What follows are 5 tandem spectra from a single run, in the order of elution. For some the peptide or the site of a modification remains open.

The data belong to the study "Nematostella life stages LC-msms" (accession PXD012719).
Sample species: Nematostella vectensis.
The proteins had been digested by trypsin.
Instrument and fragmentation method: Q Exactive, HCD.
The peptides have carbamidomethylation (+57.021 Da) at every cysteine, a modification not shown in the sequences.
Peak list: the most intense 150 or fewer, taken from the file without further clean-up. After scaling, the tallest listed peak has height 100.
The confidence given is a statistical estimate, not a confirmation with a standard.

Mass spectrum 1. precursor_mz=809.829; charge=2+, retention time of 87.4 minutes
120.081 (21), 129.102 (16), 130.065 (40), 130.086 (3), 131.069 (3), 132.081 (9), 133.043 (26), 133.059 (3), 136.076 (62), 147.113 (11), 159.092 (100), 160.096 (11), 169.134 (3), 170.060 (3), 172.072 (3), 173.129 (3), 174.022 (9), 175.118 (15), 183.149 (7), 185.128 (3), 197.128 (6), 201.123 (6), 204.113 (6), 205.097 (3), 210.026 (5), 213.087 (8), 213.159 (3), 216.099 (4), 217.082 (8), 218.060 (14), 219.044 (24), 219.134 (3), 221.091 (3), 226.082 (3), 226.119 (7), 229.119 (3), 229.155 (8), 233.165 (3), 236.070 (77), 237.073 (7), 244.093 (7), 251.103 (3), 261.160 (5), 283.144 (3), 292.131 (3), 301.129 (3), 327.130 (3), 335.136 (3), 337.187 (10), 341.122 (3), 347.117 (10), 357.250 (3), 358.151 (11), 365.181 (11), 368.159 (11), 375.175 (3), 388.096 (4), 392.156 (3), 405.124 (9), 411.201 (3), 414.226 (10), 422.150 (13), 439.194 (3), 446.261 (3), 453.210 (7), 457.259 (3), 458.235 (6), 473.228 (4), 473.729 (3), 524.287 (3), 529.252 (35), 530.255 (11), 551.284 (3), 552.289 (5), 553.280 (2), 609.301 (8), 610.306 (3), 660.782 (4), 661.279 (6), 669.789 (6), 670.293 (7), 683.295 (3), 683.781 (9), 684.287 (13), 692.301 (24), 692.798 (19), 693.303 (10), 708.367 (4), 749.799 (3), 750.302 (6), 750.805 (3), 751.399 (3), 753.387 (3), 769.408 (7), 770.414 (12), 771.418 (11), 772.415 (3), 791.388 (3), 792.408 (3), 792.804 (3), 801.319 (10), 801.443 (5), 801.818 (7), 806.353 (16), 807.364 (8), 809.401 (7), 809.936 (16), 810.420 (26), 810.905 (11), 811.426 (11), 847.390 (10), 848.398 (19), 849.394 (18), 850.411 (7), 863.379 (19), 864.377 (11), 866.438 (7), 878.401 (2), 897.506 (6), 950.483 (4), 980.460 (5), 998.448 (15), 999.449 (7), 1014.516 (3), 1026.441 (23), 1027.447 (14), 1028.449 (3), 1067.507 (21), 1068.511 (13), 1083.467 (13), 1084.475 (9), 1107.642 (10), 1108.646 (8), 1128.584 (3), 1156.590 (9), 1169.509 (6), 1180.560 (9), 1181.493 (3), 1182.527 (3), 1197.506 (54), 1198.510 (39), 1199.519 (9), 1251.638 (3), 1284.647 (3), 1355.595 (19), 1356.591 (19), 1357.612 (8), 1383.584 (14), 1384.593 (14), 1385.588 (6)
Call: RAWDYNGYGNWCG (0.99)
Calculated mass: 1617.6419 Da
Cleavages seen: 8 of 12
Order not shown by the fragments: R1-W3, Y5-N6, C12-G13
Labelled peaks:
m/z 133.043: Imm-C(cam)
m/z 136.076: Imm-Y
m/z 159.092: Imm-W
m/z 160.096: Imm-W isotope
m/z 172.072: NG internal
m/z 218.060: y2-H2O
m/z 221.091: GY internal
m/z 236.070: y2
m/z 237.073: y2 isotope
m/z 301.129: NW internal
m/z 335.136: YNG internal
m/z 347.117: WC internal
m/z 358.151: GNW internal
m/z 392.156: NGYG internal
m/z 414.226: b3
m/z 422.150: y3
m/z 529.252: b4
m/z 530.255: b4 isotope
m/z 683.295: b11-H2O²⁺
m/z 683.781: b11-NH3²⁺
m/z 684.287: b11-NH3²⁺ isotope
m/z 801.319: precursor-NH3²⁺
m/z 801.818: precursor-NH3²⁺ isotope
m/z 806.353: b6
m/z 863.379: b7
m/z 864.377: b7 isotope
m/z 998.448: a8
m/z 999.449: a8 isotope
m/z 1026.441: b8
m/z 1027.447: b8 isotope
m/z 1028.449: b8 2nd isotope
m/z 1083.467: b9
m/z 1084.475: b9 isotope
m/z 1169.509: a10
m/z 1197.506: b10
m/z 1198.510: b10 isotope
m/z 1199.519: b10 2nd isotope
m/z 1355.595: a11
m/z 1356.591: a11 isotope
m/z 1383.584: b11
m/z 1384.593: b11 isotope
m/z 1385.588: b11 2nd isotope

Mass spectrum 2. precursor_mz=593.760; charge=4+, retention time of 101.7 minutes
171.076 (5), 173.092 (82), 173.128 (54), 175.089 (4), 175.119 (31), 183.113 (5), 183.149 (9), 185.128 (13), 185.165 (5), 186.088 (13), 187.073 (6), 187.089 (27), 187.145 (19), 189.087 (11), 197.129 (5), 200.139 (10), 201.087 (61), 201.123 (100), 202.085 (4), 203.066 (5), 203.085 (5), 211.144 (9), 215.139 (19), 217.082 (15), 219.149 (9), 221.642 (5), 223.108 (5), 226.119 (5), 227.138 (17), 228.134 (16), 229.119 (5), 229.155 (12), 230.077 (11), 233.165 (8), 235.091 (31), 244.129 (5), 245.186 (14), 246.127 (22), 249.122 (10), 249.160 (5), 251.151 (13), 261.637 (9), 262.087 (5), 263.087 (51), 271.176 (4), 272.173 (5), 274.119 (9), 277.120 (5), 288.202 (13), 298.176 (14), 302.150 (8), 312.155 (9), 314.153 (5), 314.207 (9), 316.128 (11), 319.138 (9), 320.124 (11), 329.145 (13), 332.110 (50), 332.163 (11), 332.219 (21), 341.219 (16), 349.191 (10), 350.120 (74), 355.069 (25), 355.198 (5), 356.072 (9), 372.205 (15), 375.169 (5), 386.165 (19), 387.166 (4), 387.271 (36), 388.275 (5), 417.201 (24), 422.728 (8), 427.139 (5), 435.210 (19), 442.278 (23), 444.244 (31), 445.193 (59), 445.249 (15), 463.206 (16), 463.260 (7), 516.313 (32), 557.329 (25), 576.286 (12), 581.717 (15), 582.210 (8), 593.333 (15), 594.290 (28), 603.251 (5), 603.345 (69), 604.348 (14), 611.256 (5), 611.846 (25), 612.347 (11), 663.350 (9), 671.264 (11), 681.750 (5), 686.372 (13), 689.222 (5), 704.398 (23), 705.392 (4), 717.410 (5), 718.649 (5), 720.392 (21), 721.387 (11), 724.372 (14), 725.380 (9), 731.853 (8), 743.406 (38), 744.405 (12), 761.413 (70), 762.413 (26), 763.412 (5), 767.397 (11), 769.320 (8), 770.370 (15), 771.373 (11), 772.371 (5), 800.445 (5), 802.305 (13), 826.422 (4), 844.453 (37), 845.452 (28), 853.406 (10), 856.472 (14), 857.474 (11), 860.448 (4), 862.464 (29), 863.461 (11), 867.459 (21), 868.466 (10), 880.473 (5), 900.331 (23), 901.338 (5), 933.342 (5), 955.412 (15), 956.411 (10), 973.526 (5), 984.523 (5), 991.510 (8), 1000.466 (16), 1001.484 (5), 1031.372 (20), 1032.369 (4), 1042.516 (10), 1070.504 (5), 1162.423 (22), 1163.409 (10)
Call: AEMMCEHLMNDFTGTSEVLR as its M+1 isotope (0.85) or AEMMCEHLMN[+0.9840]DFTGTSEVLR (0.05)
Calculated mass: 2370.0113 Da
Cleavages seen: 10 of 19
Order not shown by the fragments: A1-E2, M3-D11
Labelled peaks (top candidate):
m/z 173.092: a2
m/z 175.119: y1
m/z 201.087: b2
m/z 271.176: y2-NH3
m/z 288.202: y2
m/z 372.205: y7-H2O²⁺
m/z 387.271: y3
m/z 388.275: y3 isotope
m/z 422.728: y8-H2O²⁺
m/z 427.139: CEH internal
m/z 516.313: y4
m/z 603.345: y5
m/z 604.348: y5 isotope
m/z 681.750: b11²⁺
m/z 704.398: y6
m/z 743.406: y7-H2O
m/z 744.405: y7-H2O isotope
m/z 761.413: y7
m/z 762.413: y7 isotope
m/z 763.412: y7 2nd isotope
m/z 844.453: y8-H2O
m/z 845.452: y8-H2O isotope
m/z 862.464: y8
m/z 863.461: y8 isotope
m/z 991.510: y9-H2O

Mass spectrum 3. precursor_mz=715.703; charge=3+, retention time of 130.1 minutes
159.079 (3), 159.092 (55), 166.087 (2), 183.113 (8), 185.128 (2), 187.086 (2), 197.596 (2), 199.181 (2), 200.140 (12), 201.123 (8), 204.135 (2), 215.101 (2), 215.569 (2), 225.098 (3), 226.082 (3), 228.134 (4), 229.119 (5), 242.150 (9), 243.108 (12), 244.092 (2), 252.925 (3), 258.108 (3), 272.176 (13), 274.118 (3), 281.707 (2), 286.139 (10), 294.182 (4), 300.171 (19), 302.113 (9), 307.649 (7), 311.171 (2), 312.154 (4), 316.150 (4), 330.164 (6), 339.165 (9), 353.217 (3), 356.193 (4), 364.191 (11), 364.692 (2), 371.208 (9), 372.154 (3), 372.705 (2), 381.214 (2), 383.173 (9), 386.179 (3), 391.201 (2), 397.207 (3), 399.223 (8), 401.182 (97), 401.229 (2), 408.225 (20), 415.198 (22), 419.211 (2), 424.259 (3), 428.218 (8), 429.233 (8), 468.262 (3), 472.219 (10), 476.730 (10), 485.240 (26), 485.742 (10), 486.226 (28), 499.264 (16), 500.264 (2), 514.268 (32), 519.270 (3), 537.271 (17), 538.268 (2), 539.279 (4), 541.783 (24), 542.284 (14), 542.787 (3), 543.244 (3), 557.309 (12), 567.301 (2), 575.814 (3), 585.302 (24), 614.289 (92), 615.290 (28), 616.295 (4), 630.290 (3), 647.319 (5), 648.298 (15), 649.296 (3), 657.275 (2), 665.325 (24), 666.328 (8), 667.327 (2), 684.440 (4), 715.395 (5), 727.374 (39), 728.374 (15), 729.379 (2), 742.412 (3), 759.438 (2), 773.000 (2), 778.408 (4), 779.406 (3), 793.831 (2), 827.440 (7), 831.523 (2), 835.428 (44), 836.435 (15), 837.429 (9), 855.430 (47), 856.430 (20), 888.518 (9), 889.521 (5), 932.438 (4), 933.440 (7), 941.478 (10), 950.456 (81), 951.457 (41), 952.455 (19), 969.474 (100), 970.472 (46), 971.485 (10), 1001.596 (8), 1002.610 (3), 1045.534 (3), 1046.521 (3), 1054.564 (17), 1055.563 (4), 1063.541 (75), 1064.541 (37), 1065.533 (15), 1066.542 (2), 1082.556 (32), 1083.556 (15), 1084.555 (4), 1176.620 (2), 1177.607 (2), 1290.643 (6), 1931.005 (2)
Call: RDNLDLQNIIDGIQENFK (0.99)
Calculated mass: 2144.0862 Da
Cleavages seen: 14 of 17
Order not shown by the fragments: R1-N3, F17-K18
Labelled peaks:
m/z 200.140: NL-CO internal
m/z 201.123: LD-CO internal
m/z 226.082: EN-H2O internal
m/z 228.134: NL internal
m/z 229.119: LD internal
m/z 242.150: LQ internal
m/z 243.108: QN internal
m/z 244.092: EN internal
m/z 258.108: QE internal
m/z 286.139: IDG internal
m/z 294.182: y2
m/z 307.649: b5²⁺
m/z 356.193: LQN internal
m/z 364.191: b6²⁺
m/z 364.692: b6²⁺ isotope
m/z 372.154: QEN internal
m/z 386.179: b3
m/z 391.201: y3-NH3
m/z 399.223: IIDG internal
m/z 408.225: y3
m/z 419.211: b7-H2O²⁺
m/z 428.218: b7²⁺
m/z 476.730: b8-NH3²⁺
m/z 485.240: b8²⁺
m/z 485.742: b8²⁺ isotope
m/z 499.264: b4
m/z 500.264: b4 isotope
m/z 537.271: y4
m/z 541.783: b9²⁺
m/z 542.284: b9²⁺ isotope
m/z 542.787: b9²⁺ 2nd isotope
m/z 614.289: b5
m/z 615.290: b5 isotope
m/z 616.295: b5 2nd isotope
m/z 647.319: y5-H2O
m/z 648.298: y5-NH3
m/z 649.296: y5-NH3 isotope
m/z 665.325: y5
m/z 666.328: y5 isotope
m/z 667.327: y5 2nd isotope
m/z 727.374: b6
m/z 728.374: b6 isotope
m/z 729.379: b6 2nd isotope
m/z 778.408: y6
m/z 779.406: y6 isotope
m/z 827.440: a7
m/z 835.428: y7
m/z 836.435: y7 isotope
m/z 855.430: b7
m/z 856.430: b7 isotope
m/z 932.438: y8-H2O
m/z 933.440: y8-NH3
m/z 941.478: a8
m/z 950.456: y8
m/z 951.457: y8 isotope
m/z 952.455: y8 2nd isotope
m/z 969.474: b8
m/z 970.472: b8 isotope
m/z 1045.534: y9-H2O
m/z 1046.521: y9-NH3
m/z 1054.564: a9
m/z 1055.563: a9 isotope
m/z 1063.541: y9
m/z 1064.541: y9 isotope
m/z 1082.556: b9
m/z 1083.556: b9 isotope
m/z 1084.555: b9 2nd isotope
m/z 1176.620: y10

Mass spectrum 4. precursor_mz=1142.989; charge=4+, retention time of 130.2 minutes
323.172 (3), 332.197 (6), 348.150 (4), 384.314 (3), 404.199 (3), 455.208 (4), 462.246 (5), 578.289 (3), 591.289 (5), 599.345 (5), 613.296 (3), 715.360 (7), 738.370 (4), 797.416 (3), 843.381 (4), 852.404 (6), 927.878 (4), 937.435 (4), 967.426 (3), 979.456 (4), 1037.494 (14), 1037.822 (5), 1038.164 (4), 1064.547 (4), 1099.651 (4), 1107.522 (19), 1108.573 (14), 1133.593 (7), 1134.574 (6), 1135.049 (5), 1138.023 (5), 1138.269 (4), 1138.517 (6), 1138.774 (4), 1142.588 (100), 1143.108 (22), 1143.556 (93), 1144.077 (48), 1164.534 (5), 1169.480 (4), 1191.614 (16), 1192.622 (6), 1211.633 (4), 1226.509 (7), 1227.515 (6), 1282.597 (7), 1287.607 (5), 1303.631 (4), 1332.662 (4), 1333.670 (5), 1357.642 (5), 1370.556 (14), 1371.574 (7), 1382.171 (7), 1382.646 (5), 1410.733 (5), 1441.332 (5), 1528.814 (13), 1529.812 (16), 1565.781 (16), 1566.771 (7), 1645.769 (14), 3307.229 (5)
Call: DSQCPPQKECSFENFLGQTTPLCGWTQGSGSDDQFDWTR as its M+2 isotope (0.55)
Labelled peaks:
m/z 462.246: y3
m/z 852.404: y6
m/z 927.878: b15²⁺
m/z 967.426: y7
m/z 1169.480: y9
m/z 1226.509: y10
m/z 1227.515: y10 isotope
m/z 1370.556: y12

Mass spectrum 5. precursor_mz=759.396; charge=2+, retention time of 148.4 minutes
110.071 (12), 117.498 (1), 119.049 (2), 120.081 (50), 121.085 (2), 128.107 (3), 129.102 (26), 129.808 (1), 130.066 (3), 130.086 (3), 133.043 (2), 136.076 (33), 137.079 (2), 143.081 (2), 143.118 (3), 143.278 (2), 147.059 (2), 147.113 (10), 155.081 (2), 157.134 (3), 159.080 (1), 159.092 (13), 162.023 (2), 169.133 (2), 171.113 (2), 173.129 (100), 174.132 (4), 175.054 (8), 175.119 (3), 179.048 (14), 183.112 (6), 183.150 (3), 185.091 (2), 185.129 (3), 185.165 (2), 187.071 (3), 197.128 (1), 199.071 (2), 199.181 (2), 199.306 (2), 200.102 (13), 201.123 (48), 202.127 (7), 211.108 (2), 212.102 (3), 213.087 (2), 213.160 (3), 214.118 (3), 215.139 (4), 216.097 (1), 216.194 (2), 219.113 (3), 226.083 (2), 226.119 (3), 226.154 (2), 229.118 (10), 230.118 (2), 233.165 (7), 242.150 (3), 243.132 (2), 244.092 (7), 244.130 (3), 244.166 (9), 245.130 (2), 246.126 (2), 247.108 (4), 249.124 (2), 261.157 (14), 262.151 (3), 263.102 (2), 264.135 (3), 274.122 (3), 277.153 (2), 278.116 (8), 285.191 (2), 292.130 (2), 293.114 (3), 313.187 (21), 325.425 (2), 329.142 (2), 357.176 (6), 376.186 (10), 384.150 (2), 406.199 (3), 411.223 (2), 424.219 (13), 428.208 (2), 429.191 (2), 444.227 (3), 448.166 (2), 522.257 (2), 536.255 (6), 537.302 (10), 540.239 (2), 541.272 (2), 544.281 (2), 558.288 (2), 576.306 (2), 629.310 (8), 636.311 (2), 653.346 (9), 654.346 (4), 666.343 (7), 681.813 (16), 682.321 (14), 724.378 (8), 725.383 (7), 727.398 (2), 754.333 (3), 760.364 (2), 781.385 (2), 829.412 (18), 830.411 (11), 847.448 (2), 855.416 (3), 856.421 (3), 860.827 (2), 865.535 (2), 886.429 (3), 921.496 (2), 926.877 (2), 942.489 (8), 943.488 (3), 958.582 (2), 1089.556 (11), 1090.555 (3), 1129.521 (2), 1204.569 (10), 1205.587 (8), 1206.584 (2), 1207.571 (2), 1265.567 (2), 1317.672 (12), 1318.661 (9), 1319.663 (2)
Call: TVLDFLYELYNK (0.99)
Calculated mass: 1516.7813 Da
Cleavages seen: 10 of 11
Order not shown by the fragments: T1-V2
Labelled peaks:
m/z 120.081: Imm-F
m/z 121.085: Imm-F isotope
m/z 129.102: y1-H2O
m/z 130.086: y1-NH3
m/z 136.076: Imm-Y
m/z 137.079: Imm-Y isotope
m/z 147.113: y1
m/z 173.129: a2
m/z 174.132: a2 isotope
m/z 183.112: b2-H2O
m/z 185.165: VL-CO internal
m/z 201.123: b2
m/z 202.127: b2 isotope
m/z 213.160: VL internal
m/z 215.139: EL-CO internal
m/z 229.118: LD internal
m/z 243.132: EL internal
m/z 244.130: y2-NH3
m/z 261.157: y2
m/z 263.102: DF internal
m/z 277.153: LY internal
m/z 278.116: YN internal
m/z 293.114: YE internal
m/z 376.186: LDF internal
m/z 406.199: y6-H2O²⁺
m/z 411.223: b4-H2O
m/z 424.219: y3
m/z 537.302: y4
m/z 558.288: b5-H2O
m/z 576.306: b5
m/z 666.343: y5
m/z 829.412: y6
m/z 830.411: y6 isotope
m/z 942.489: y7
m/z 943.488: y7 isotope
m/z 1089.556: y8
m/z 1090.555: y8 isotope
m/z 1204.569: y9
m/z 1317.672: y10